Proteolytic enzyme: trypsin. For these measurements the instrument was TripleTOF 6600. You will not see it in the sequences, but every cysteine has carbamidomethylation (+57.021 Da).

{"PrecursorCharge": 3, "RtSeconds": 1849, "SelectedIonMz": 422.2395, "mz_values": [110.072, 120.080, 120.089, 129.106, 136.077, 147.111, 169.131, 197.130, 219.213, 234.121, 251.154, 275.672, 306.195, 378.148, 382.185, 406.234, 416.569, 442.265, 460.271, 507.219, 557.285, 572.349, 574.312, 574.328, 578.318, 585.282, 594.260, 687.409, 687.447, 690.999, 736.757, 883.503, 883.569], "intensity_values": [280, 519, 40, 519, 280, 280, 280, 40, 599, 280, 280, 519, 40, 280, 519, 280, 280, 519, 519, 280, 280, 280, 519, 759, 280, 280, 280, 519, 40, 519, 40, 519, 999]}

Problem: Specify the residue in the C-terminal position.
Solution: Lysine (K)

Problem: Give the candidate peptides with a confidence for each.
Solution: MIHPVINELAK
Match probability: 99%

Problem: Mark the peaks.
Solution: 110.072 (Imm-H) | 147.111 (y1) | 382.185 (b3) | 416.569 (precursor-NH3 3+) | 442.265 (y8 2+) | 460.271 (y4) | 557.285 (y5-NH3) | 574.312 (y5) | 578.318 (b5) | 687.409 (y6) | 883.503 (y8)

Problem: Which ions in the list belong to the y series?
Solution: y1, y4, y5, y6 and y8.

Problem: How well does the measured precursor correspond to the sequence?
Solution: The calculated m/z equals 422.2409; accordingly, the error equals -3.4 ppm.

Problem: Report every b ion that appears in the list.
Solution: b3 and b5.

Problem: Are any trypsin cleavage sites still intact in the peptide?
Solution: Zero missed sites.